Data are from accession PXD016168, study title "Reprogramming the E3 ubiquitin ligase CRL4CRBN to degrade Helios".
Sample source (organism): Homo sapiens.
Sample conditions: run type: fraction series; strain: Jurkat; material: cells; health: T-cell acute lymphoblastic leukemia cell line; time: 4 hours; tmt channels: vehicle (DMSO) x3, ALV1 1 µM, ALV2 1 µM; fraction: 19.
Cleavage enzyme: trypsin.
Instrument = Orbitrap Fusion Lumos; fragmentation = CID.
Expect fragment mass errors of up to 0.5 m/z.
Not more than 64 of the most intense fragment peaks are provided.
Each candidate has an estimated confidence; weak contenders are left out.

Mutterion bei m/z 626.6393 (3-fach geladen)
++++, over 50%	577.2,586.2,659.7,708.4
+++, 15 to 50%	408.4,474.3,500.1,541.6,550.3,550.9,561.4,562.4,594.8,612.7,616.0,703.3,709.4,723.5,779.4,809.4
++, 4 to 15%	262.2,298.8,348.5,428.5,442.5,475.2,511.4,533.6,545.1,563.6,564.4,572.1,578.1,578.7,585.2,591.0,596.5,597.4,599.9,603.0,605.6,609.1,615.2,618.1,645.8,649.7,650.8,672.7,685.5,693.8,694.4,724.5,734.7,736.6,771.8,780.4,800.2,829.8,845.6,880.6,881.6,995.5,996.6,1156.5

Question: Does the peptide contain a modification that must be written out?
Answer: Yes (a TMT 6/10/11-plex tag on the N-terminus and carbamidomethylation on C6).

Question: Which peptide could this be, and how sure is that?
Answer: [+229.1629]-HSGIVC[+57.0215]DTAFSPDSR
Estimated probability: 0.99

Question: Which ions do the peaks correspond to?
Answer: b9++ 586.2 | y6 708.4 | b10++ 659.7 | y5 561.4 | b7++ 500.1 | b11++ 703.3 | y4 474.3 | b8++ 550.3 | y7 779.4 | y5 isotope 562.4 | b5 723.5 | b6++ 442.5 | y4 isotope 475.2 | y10++ 578.7 | y2 262.2 | y8 880.6 | b3 511.4 | b5 isotope 724.5 | y9 995.5